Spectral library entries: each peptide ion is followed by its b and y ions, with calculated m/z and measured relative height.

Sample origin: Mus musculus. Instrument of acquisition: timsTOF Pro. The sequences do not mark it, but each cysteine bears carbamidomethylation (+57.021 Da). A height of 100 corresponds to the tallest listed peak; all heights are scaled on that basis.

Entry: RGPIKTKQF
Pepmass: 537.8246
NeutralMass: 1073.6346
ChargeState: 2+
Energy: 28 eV
mz_array: [422.240, 424.267, 523.287, 552.362, 651.382, 653.409, 764.466, 781.504, 909.563, 918.541]
intensity_array: [12, 53, 44, 41, 52, 42, 40, 100, 28, 22]
ion: ["y3+", "b4+", "y4+", "b5+", "y5+", "b6+", "y6+", "b7+", "b8+", "y8+"]

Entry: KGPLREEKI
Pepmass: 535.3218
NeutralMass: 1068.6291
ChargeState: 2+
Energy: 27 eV
mz_array: [389.239, 518.282, 674.383, 681.404, 787.467, 810.447, 884.520, 938.542, 941.541]
intensity_array: [34, 15, 45, 23, 20, 23, 30, 34, 100]
ion: ["y3+", "y4+", "y5+", "b6+", "y6+", "b7+", "y7+", "b8+", "y8+"]

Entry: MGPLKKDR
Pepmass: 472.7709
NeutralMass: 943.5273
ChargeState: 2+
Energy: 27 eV
mz_array: [399.206, 418.241, 546.336, 659.420, 756.473, 770.423, 813.494]
intensity_array: [71, 77, 73, 83, 38, 15, 100]
ion: ["b4+", "y3+", "y4+", "y5+", "y6+", "b7+", "y7+"]